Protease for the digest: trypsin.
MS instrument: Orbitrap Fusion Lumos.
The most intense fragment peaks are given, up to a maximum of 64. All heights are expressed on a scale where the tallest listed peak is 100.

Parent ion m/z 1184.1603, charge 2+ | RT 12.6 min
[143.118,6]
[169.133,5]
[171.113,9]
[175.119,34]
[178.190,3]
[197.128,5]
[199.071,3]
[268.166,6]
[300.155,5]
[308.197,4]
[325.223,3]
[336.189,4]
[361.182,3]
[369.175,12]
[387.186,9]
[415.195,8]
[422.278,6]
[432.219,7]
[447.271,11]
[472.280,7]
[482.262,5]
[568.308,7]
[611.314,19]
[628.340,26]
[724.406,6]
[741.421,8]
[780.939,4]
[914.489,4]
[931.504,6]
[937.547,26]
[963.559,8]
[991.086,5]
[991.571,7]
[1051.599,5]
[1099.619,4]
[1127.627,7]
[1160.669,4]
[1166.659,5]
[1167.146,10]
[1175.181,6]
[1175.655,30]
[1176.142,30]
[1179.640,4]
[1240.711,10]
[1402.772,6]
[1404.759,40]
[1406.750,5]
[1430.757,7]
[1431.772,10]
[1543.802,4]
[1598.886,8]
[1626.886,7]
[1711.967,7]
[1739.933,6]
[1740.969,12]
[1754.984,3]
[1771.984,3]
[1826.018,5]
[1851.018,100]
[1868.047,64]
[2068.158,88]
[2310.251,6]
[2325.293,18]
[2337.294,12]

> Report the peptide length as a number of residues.
It contains 22 residues.

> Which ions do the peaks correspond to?
y_1 +R (175.119), y_3 +GE (361.182), y_4 +A (432.219), y_6 +PV (628.340), y_7 +L (741.421), y_9 +PV (937.547), y_10 +N (1051.599), y_11 +Q (1179.640), y_13 +PQ (1404.759), y_14++ +R (780.939), y_17 +PPL (1868.047), y_19 +SL (2068.158), b_2 +GL (171.113), b_3 +E (300.155), b_4 +S (387.186), b_9 (963.559), b_13 (1430.757), b_15 +PV (1626.886), y_4-NH3 (415.195), y_6-NH3 (611.314), y_7-NH3 (724.406), y_17-NH3 (1851.018), b_4-H2O (369.175), b_5-H2O (482.262), a_2 (143.118), a_13 (1402.772), p-NH3++ (1175.655), int PV-CO (169.133), int PV (197.128), int PVA (268.166), int LPP (308.197), b_13 isotope (1431.772)

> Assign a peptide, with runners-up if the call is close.
GLESLPPLRPQQNPVLPVAGER
Conf.: near certain

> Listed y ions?
y1, y3, y4, y6, y7, y9, y10, y11, y13, y14, y17 and y19.